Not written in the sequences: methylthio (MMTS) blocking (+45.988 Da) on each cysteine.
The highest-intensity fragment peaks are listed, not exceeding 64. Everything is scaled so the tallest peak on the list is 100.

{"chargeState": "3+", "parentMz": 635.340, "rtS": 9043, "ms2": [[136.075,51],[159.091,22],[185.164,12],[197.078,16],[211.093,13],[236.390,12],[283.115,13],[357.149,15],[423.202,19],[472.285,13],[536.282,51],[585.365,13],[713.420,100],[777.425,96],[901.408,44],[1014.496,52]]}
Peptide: GVQHSTAGYLLGALLTM[Oxidation]R
Estimated confidence: 90%
Molecular formula: C83H138N24O25S; Monoisotopic mass: 1902.9986 Da; Explained intensity: 63%; Cleavages seen: 5 of 17; Measured neutral mass: 1902.998 Da; Order taken from the database: G1-Y9, G12-L14, T16-R18
Interpreted peaks:
- 423.202: y3+ +TM[Oxidation]R
- 536.282: y4+ +L
- 777.425: y7+ +GAL
- 901.408: b9+
- 1014.496: b10+ +L
- 472.285: y4-CH4SO+
- 585.365: y5-CH4SO+
- 136.075: immonium Y

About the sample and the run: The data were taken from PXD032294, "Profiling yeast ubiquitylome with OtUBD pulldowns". The analysed material came from Saccharomyces cerevisiae. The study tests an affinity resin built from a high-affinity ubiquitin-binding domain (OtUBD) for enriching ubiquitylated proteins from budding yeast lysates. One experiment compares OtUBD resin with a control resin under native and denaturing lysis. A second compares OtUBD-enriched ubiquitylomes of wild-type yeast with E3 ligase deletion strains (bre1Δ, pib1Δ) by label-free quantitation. Sample conditions: material: whole cell lysate, affinity pulldown eluate; medium: YPD; time: mid-exponential phase. Protease: trypsin. Analysis was carried out on Q Exactive.